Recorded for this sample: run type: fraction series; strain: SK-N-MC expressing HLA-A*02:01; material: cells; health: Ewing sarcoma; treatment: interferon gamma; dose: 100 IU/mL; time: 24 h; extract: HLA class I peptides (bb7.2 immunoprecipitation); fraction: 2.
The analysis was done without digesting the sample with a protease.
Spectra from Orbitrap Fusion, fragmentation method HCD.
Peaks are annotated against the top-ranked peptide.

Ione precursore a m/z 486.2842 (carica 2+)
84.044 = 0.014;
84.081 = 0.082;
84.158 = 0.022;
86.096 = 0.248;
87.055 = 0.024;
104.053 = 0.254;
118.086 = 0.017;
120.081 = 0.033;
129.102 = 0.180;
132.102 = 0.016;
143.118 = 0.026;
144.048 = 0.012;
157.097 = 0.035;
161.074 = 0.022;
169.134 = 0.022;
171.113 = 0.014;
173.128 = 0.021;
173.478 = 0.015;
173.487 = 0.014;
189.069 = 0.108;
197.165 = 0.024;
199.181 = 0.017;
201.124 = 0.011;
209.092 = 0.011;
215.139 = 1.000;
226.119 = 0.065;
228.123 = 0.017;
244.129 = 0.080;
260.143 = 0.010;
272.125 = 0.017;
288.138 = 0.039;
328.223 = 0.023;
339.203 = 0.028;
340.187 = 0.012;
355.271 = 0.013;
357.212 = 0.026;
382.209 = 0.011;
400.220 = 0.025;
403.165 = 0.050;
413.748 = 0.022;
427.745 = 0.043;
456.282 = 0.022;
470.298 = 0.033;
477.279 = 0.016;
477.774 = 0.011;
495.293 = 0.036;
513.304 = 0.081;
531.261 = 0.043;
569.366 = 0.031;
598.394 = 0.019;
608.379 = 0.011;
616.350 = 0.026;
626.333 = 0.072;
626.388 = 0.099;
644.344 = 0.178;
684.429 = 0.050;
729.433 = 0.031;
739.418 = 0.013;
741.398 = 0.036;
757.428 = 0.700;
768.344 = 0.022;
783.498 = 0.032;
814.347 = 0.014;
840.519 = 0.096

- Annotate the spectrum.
  118.09 y1+
215.14 y2+
328.22 y3+
684.43 y6+
783.50 y7+
840.52 y8+
189.07 b2+
288.14 b3+
403.17 b4+
531.26 b5+
644.34 b6+
757.43 b7+
427.75 b8++
626.33 b6-H2O+
739.42 b7-H2O+
161.07 a2+
260.14 a3+
616.35 a6+
729.43 a7+
477.28 precursor-H2O++
477.77 precursor-NH3++
129.10 internal-GV-CO
157.10 internal-GV
244.13 internal-DK
272.13 internal-GVD
355.27 internal-KII
357.21 internal-DKI
400.22 internal-GVDK
456.28 internal-VDKI
470.30 internal-DKII
84.08 Imm-K-NH3
86.10 Imm-L/I
104.05 Imm-M

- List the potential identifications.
  MGVDKIIPV
Conf.: secure
Other possibilities: none close

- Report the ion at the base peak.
  That peak, m/z 215.139, is y2+: the last 2 residues (PV), charge 1+.

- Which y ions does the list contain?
  y1, y2, y3, y6, y7 and y8.